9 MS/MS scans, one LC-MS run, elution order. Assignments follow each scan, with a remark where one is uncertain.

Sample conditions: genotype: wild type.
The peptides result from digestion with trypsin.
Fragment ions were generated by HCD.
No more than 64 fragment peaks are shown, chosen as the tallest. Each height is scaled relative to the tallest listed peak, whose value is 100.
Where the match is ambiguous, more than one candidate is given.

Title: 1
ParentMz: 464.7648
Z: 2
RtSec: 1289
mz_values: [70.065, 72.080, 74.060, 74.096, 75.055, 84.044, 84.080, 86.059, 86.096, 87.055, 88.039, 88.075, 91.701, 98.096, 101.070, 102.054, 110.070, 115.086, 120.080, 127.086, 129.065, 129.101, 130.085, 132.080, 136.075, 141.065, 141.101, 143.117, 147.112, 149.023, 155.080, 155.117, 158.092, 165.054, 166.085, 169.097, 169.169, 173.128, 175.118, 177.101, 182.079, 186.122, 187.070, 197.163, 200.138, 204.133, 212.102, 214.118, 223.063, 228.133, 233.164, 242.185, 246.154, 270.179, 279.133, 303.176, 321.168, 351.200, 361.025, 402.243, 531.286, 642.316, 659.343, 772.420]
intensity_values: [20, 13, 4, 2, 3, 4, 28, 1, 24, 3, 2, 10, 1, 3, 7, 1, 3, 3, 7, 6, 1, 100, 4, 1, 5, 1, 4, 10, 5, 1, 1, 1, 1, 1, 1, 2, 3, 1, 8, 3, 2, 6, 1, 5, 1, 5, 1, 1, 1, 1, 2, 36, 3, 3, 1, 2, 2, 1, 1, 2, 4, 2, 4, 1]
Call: [Carbamidomethyl]-VLQEVQR
Conf.: 0.70
Precursor neutral mass: 927.515 Da
Assignments:
175.12: y1
303.18: y2
402.24: y3
531.29: y4
659.34: y5
772.42: y6
270.18: b2
158.09: y1-NH3
642.32: y5-NH3
321.17: y5-H2O 2+
129.10: a1
242.19: a2
200.14: internal VQ-CO
228.13: internal VQ
72.08: imm(V)
84.04: imm(E-H2O)
86.10: imm(L/I)
101.07: imm(Q)
102.05: imm(E)

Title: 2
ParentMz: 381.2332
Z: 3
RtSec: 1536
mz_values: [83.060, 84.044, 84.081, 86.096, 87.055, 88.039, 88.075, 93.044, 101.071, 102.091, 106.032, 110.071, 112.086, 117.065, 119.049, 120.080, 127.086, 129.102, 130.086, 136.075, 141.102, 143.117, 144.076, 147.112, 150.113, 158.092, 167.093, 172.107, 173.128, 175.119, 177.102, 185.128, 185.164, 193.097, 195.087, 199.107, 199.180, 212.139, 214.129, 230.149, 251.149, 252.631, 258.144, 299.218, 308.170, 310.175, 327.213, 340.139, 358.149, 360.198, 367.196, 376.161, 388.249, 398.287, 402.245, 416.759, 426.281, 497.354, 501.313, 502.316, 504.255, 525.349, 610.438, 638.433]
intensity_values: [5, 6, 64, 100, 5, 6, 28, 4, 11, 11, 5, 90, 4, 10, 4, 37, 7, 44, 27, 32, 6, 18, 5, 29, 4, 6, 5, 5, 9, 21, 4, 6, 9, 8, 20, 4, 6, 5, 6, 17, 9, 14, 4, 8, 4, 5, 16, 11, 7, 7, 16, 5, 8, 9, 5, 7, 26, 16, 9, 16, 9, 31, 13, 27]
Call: [Carbamidomethyl]-RIVVLHGYK
Conf.: 0.70
Precursor neutral mass: 1140.678 Da
Assignments:
147.11: y1
310.18: y2
367.20: y3
504.26: y4
252.63: y4 2+
214.13: b1
327.21: b2
426.28: b3
525.35: b4
638.43: b5
388.25: b6 2+
416.76: b7 2+
129.10: y1-H2O
130.09: y1-NH3
299.22: a2
398.29: a3
497.35: a4
610.44: a5
167.09: internal HG-CO
195.09: internal HG
251.15: internal LH
308.17: internal LHG
358.15: internal HGY
84.08: imm(K-NH3)
86.10: imm(L/I)
110.07: imm(H)
112.09: imm(R-NH3)
136.08: imm(Y)

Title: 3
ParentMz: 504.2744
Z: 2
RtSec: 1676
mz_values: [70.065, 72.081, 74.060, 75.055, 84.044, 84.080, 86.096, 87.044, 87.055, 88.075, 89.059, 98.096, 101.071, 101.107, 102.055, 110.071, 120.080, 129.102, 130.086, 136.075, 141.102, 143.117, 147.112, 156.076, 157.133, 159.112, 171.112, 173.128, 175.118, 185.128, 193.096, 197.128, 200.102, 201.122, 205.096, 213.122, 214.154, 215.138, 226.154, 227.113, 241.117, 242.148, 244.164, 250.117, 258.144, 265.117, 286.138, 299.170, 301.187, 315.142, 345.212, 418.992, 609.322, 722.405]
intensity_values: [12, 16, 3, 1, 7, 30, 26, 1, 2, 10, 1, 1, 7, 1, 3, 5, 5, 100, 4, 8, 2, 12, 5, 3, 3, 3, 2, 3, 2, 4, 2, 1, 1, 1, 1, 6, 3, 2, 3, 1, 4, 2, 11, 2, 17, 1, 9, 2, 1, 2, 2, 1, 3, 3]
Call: [Carbamidomethyl]-VEITYTPK
Conf.: 0.70
Precursor neutral mass: 1006.534 Da
Assignments:
147.11: y1
244.16: y2
345.21: y3
609.32: y5
722.41: y6
286.14: b2
130.09: y1-NH3
226.15: y2-H2O
129.10: a1
258.14: a2
197.13: internal IT-H2O
215.14: internal IT
265.12: internal TY
70.07: imm(P)
72.08: imm(V)
74.06: imm(T)
84.04: imm(E-H2O)
84.08: imm(K-NH3)
86.10: imm(L/I)
101.11: imm(K)
102.06: imm(E)
136.08: imm(Y)

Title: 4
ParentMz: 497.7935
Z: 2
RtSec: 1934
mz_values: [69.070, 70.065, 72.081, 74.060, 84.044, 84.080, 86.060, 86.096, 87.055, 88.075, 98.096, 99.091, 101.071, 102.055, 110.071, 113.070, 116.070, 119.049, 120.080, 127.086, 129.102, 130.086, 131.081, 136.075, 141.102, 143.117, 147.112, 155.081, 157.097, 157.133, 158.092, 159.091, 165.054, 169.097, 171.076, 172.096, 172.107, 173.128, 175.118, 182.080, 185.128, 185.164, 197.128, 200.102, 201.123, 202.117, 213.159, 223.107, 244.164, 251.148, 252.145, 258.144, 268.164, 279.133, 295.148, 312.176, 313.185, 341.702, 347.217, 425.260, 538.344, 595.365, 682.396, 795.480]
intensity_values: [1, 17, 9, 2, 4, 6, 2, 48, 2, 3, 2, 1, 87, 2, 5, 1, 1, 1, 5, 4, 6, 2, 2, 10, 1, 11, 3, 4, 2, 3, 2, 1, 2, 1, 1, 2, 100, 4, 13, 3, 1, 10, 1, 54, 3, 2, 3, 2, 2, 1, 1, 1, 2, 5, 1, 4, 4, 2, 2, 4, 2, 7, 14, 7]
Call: [Carbamidomethyl]-AALSGLLHR
Conf.: 0.65
Precursor neutral mass: 993.572 Da
Assignments:
175.12: y1
312.18: y2
425.26: y3
538.34: y4
595.37: y5
682.40: y6
341.70: y6 2+
795.48: y7
200.10: b2
313.19: b3
158.09: y1-NH3
295.15: y2-NH3
101.07: a1
172.11: a2
157.13: internal AL-CO
173.13: internal LS-CO
185.13: internal AL
201.12: internal LS
251.15: internal LH
258.14: internal LSG
86.10: imm(L/I)
110.07: imm(H)

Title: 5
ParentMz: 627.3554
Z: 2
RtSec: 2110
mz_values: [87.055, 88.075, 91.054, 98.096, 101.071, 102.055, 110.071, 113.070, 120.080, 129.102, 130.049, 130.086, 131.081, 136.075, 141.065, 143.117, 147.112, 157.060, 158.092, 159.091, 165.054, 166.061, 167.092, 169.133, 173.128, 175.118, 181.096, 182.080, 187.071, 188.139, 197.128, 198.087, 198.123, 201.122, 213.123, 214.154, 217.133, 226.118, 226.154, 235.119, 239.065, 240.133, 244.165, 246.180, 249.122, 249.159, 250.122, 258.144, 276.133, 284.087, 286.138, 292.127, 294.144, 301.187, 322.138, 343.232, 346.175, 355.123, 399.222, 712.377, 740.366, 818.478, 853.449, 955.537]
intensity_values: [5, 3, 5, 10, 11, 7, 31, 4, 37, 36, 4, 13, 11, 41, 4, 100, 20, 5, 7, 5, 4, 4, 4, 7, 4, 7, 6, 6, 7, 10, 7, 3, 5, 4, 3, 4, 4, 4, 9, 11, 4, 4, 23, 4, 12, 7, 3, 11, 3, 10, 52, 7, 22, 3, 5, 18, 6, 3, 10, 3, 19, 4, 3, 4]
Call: [Carbamidomethyl]-LQHGSILGFPK
Conf.: 0.30
Precursor neutral mass: 1252.696 Da
Assignments:
147.11: y1
244.17: y2
818.48: y8
955.54: y9
129.10: y1-H2O
130.09: y1-NH3
226.15: y2-H2O
143.12: a1
240.13: internal GSI-H2O
258.14: internal GSI
101.07: imm(Q)
110.07: imm(H)
120.08: imm(F)

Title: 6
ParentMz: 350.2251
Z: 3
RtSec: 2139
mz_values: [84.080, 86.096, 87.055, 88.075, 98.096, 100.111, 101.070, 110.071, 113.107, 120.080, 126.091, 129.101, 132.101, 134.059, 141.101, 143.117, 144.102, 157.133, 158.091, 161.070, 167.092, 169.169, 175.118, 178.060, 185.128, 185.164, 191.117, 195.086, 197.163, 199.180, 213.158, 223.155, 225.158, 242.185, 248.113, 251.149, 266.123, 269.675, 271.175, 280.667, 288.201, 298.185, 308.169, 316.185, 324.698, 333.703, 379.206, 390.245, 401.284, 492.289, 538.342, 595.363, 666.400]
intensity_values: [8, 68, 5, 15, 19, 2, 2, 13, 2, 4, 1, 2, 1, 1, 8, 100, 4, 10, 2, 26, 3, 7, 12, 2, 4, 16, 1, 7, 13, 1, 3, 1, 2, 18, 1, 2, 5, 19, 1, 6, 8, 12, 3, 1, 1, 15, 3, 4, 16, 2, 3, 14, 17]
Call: [Carbamidomethyl]-LVIAGHLLR
Conf.: 0.75
Precursor neutral mass: 1047.653 Da
Assignments:
175.12: y1
288.20: y2
401.28: y3
538.34: y4
269.68: y4 2+
595.36: y5
298.19: y5 2+
666.40: y6
333.70: y6 2+
390.25: y7 2+
158.09: y1-NH3
271.18: y2-NH3
143.12: a1
242.19: a2
157.13: internal IA-CO
167.09: internal GH-CO
185.13: internal IA
185.16: internal VI-CO
195.09: internal GH
213.16: internal VI
223.16: internal HL-CO
251.15: internal HL
266.12: internal AGH
308.17: internal GHL
379.21: internal IAGH
86.10: imm(L/I)
110.07: imm(H)

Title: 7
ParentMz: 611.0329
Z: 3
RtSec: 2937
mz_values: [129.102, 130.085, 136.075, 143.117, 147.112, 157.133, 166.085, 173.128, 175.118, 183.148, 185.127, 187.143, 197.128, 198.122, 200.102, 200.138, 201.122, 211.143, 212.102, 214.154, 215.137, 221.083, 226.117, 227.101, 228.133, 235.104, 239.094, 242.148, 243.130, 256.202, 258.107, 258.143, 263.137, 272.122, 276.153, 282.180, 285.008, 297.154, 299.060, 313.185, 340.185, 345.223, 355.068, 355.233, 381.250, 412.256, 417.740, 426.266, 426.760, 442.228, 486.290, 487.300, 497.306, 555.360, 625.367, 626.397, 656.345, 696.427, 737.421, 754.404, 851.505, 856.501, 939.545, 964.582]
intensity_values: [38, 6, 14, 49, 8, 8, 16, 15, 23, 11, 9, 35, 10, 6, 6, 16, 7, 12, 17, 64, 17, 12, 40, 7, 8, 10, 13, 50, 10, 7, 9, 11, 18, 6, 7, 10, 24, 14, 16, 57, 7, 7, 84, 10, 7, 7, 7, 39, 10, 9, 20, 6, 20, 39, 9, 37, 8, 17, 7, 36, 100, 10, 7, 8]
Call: [Carbamidomethyl]-ALALAQEILPQAPIAVR
Conf.: 0.75
Precursor neutral mass: 1830.077 Da
Assignments:
175.12: y1
345.22: y3
555.36: y5
626.40: y6
851.51: y8
964.58: y9
242.15: b2
313.19: b3
426.27: b4
497.31: b5
625.37: b6
754.40: b7
737.42: y7-NH3
417.74: y8-NH3 2+
214.15: a2
157.13: internal LA-CO
183.15: internal LP-CO
185.13: internal LA
198.12: internal PQ-CO
200.10: internal AQ
211.14: internal LP
226.12: internal PQ
258.11: internal QE
282.18: internal API
297.15: internal PQA
381.25: internal PIAV
442.23: internal LAQE

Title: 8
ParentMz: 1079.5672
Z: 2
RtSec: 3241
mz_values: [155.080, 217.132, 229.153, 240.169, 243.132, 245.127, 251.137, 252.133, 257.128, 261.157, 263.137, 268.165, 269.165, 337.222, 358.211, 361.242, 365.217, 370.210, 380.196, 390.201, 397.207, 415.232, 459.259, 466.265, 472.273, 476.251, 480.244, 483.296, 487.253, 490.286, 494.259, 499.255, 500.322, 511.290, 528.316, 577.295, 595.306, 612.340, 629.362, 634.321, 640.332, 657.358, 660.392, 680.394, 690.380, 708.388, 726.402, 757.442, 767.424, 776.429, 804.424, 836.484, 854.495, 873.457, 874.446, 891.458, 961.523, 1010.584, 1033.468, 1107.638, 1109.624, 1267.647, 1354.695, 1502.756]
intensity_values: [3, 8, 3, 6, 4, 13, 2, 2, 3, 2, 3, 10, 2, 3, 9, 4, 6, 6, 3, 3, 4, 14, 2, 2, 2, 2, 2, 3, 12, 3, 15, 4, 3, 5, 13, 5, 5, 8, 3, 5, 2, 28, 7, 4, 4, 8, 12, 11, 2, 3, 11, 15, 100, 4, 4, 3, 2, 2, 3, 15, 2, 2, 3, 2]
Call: [Carbamidomethyl]-IPFLEFSC[Carbamidomethyl]PGVPPGLETLK
Conf.: 0.75
Precursor neutral mass: 2157.120 Da
Assignments:
361.24: y3
490.29: y4
660.39: y6
757.44: y7
854.50: y8
1010.58: y10
1107.64: y11
1354.70: y13
268.17: b2
415.23: b3
528.32: b4
657.36: b5
804.42: b6
891.46: b7
472.27: y4-H2O
836.48: y8-H2O
1033.47: b8-H2O
240.17: a2
500.32: a4
629.36: a5
776.43: a6
155.08: internal PG
217.13: internal PF-CO
243.13: internal LE
245.13: internal PF
252.13: internal PPG
261.16: internal FL
358.21: internal PFL
365.22: internal PPGL
390.20: internal FLE
397.21: internal PGLE
487.25: internal PFLE
494.26: internal PPGLE
595.31: internal PPGLET
634.32: internal PFLEF

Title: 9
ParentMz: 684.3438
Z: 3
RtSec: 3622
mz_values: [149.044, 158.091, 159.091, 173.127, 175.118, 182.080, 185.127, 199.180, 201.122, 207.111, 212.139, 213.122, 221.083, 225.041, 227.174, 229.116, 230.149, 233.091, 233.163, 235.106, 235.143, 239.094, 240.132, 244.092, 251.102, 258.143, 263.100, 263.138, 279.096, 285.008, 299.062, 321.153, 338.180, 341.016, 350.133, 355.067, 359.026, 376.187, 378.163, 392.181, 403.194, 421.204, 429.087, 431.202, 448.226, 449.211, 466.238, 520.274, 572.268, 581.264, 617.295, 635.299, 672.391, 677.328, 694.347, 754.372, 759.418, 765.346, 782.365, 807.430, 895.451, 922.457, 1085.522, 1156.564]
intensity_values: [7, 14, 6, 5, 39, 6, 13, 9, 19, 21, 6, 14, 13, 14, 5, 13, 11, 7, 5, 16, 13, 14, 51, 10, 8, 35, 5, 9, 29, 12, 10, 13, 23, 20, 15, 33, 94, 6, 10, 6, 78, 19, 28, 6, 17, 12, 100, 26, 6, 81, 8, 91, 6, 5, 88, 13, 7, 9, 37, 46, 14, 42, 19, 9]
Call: [Carbamidomethyl]-VTYVDFLAYDILDQYR
Conf.: 0.75
Precursor neutral mass: 2050.010 Da
Assignments:
175.12: y1
338.18: y2
466.24: y3
581.26: y4
694.35: y5
807.43: y6
922.46: y7
1085.52: y8
1156.56: y9
258.14: b2
421.20: b3
520.27: b4
635.30: b5
782.37: b6
895.45: b7
158.09: y1-NH3
321.15: y2-NH3
448.23: y3-H2O
449.21: y3-NH3
240.13: b2-H2O
403.19: b3-H2O
230.15: a2
754.37: a6
185.13: internal LA
199.18: internal IL-CO
201.12: internal DI-CO
207.11: internal AY-CO
227.17: internal IL
229.12: internal DI
235.11: internal AY
235.14: internal YV-CO
244.09: internal DQ
251.10: internal YD-CO
263.10: internal DF
263.14: internal YV
279.10: internal YD
350.13: internal AYD
376.19: internal DFL
378.16: internal YVD
392.18: internal YDI